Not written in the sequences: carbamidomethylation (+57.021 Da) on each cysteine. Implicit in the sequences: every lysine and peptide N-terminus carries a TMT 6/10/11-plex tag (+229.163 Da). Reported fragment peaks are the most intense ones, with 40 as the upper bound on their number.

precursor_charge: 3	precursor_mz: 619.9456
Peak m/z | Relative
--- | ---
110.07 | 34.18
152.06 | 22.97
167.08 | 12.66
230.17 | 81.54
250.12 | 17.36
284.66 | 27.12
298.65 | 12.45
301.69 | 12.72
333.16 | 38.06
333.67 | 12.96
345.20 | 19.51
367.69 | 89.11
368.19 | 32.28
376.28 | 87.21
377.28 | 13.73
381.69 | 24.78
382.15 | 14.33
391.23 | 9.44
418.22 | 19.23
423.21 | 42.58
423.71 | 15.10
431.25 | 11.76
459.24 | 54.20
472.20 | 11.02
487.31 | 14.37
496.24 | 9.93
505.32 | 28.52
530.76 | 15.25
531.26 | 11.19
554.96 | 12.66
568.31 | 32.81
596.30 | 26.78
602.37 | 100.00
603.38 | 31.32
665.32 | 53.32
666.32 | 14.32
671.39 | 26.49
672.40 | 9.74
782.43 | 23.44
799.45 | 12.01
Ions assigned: [(376.28, "y1"), (665.32, "b3"), (782.43, "y4-98"), (487.31, "b2-18"), (531.26, "b7-98(2+)"), (505.32, "b2 or y5(2+)"), (666.32, "b3+i")]
Leading candidate: FQCPSET[Phospho]YCK
Reliability: moderate, 70%
Next best: FQCPS[Phospho]ETYCK (very weak, 20%)
Same sequence; the site is what is uncertain.
Taxon: Mus musculus

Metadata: The biological source of the sample is Mus musculus. Conditions of this sample: strain: C57BL/6J; material: pancreatic islets. Fragment tolerance: 0.5 m/z.